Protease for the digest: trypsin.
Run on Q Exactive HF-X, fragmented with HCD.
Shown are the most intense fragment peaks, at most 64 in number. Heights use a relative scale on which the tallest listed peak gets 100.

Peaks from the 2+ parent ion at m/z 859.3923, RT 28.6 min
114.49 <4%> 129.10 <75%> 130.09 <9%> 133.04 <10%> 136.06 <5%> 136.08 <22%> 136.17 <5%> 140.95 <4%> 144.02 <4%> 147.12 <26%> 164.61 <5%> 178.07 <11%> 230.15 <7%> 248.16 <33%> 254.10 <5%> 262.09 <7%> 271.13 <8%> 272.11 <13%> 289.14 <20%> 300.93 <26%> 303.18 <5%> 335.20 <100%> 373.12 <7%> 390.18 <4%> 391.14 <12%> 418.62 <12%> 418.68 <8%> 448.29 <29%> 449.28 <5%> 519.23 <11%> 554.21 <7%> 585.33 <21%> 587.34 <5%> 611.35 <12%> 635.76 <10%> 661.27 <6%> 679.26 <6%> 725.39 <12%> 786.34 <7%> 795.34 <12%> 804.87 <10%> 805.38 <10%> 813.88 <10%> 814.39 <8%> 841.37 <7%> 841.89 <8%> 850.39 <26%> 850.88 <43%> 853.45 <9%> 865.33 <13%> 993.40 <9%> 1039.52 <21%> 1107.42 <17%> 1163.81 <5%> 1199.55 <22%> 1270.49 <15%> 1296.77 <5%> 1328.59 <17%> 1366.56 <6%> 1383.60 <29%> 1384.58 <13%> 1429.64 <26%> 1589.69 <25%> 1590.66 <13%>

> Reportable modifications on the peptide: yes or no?
Yes. What should be reported: carbamidomethylation on C2 and carbamidomethylation on C5.

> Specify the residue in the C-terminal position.
The residue is lysine (K).

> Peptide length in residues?
Residue count: 14.

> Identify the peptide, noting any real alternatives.
KC[+57.0215]TEC[+57.0215]GEQNYISTK
Confidence: confident, 99%
Next best: none in contention

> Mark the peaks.
147.12 (y1), 248.16 (y2), 335.20 (y3), 448.29 (y4), 611.35 (y5), 725.39 (y6), 853.45 (y7), 1039.52 (y9), 1199.55 (y10), 1328.59 (y11), 1429.64 (y12), 1589.69 (y13), 795.34 (y13++), 289.14 (b2), 390.18 (b3), 519.23 (b4), 679.26 (b5), 865.33 (b7), 993.40 (b8), 1107.42 (b9), 554.21 (b9++), 1270.49 (b10), 635.76 (b10++), 1383.60 (b11), 786.34 (b13++), 129.10 (y1-H2O), 130.09 (y1-NH3), 230.15 (y2-H2O), 271.13 (b2-H2O), 272.11 (b2-NH3), 1366.56 (b11-NH3), 850.39 (prec-H2O++), 850.88 (prec-NH3++), 262.09 (int. C[+57.0215]T), 373.12 (int. C[+57.0215]TE-H2O), 391.14 (int. C[+57.0215]TE), 133.04 (immonium C(cam)), 136.08 (immonium Y)

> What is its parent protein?
Large ribosomal subunit protein bL33 (rpmG, A0A1D2L7K7, Brochothrix thermosphacta), residues 8 to 21.

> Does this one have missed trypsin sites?
The count is 1, after K1.